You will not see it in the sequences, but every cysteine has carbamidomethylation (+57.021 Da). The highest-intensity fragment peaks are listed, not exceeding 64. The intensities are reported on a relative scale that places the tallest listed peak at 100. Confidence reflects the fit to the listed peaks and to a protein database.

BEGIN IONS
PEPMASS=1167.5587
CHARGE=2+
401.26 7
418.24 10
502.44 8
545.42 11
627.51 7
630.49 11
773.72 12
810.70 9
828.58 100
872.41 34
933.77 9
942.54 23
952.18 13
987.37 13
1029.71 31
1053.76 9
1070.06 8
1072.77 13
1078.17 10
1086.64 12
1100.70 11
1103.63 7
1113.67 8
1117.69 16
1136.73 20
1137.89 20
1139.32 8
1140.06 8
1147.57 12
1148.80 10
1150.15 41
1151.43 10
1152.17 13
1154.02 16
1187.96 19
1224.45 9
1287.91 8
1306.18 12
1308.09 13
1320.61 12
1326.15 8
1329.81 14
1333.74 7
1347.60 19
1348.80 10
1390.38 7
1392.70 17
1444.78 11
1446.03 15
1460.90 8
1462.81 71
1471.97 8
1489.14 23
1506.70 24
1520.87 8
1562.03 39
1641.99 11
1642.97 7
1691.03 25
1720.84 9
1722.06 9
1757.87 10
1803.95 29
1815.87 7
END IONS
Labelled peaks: none made
Potential peptides: no peptide assigned

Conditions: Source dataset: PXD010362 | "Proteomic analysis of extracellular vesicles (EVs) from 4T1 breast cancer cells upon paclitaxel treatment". The sample comes from Mus musculus. Sample details: strain: 4T1; material: extracellular vesicles; treatment: paclitaxel; time: 72 h; medium: EV-depleted medium with 5% FBS. Instrument for these spectra: LTQ Orbitrap Elite. Low-resolution MS/MS; allow 0.5 m/z on fragment masses.